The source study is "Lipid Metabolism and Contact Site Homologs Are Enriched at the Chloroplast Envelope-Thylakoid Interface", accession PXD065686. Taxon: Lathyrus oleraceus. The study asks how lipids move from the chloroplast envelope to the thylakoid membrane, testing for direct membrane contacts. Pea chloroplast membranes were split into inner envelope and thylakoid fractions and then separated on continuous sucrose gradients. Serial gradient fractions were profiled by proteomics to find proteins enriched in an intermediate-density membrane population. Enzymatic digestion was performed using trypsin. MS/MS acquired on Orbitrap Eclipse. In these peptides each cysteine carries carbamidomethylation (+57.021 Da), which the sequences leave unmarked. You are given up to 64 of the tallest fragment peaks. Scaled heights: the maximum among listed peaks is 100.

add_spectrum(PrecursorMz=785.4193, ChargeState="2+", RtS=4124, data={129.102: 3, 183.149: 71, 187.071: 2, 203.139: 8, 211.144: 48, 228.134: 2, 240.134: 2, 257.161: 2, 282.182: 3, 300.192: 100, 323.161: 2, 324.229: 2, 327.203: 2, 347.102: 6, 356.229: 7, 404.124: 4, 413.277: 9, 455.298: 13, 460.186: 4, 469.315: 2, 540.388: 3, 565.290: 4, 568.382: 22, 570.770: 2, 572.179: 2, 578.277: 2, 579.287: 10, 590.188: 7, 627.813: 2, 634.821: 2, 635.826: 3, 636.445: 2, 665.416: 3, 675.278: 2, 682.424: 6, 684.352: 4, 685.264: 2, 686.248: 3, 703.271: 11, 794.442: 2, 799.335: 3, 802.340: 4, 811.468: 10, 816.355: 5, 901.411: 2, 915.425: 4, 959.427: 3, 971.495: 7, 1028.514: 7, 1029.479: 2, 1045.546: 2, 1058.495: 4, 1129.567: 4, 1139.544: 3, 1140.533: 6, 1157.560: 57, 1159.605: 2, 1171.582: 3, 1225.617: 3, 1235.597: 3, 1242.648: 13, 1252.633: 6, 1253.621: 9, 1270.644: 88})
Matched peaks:
* 203.139 = y2
* 300.192 = y3
* 413.277 = y4
* 257.161 = b2
* 356.229 = b3
* 455.298 = b4
* 568.382 = b5
* 682.424 = b6
* 811.468 = b7
* 971.495 = b8
* 1028.514 = b9
* 1157.560 = b10
* 579.287 = b10++
* 1270.644 = b11
* 635.826 = b11++
* 684.352 = b12++
* 282.182 = y3-H2O
* 240.134 = b2-NH3
* 794.442 = b7-NH3
* 1139.544 = b10-H2O
* 1140.533 = b10-NH3
* 570.770 = b10-NH3++
* 1252.633 = b11-H2O
* 1253.621 = b11-NH3
* 540.388 = a5
* 1129.567 = a10
* 1242.648 = a11
* 183.149 = int LP-CO
* 187.071 = int GE
* 211.144 = int LP
* 228.134 = int QV
* 324.229 = int LPI
* 327.203 = int QVV
* 347.102 = int ECG
* 404.124 = int NEC
* 460.186 = int CGEL
Peptide: KQVVINECGELPIA
Certainty: 0.99
Mods: only the fixed ones
Chemical formula: C68H116N18O22S
Calculated monoisotopic mass: 1568.8232 Da
Mass error: +0.5 ppm
Explained intensity: 86%
Backbone bonds with an ion: 11 of 13
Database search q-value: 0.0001
Residues whose order the peaks leave open: K1-Q2, I13-A14